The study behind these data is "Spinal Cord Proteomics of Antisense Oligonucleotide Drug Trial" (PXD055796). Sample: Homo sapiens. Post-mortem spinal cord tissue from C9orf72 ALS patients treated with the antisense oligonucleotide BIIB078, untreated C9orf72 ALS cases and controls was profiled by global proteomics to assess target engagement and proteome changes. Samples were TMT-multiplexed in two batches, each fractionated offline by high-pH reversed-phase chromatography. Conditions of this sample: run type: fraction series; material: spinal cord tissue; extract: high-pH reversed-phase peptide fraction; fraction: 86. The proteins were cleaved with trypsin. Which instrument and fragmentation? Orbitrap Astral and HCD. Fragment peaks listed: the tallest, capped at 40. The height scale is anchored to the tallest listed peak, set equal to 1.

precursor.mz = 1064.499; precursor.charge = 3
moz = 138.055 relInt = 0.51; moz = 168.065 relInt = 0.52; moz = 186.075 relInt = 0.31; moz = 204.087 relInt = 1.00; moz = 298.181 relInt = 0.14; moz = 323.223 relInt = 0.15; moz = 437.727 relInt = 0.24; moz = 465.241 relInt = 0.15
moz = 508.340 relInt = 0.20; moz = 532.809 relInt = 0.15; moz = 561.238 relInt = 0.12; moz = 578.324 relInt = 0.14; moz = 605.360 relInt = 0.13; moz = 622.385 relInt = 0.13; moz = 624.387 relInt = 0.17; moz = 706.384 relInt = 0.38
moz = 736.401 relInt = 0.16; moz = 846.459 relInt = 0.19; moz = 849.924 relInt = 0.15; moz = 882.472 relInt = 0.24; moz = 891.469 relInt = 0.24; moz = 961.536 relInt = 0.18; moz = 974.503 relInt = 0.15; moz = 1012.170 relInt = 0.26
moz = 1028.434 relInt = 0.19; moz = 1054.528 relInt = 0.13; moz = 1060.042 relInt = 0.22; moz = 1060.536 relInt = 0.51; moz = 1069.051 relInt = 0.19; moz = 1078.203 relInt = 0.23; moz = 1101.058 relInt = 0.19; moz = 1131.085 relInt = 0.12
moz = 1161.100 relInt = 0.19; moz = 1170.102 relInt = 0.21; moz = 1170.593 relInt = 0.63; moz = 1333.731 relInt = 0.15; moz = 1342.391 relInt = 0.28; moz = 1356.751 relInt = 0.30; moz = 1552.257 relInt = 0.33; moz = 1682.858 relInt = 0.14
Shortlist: no reliable match
Neutral mass: 3190.475 Da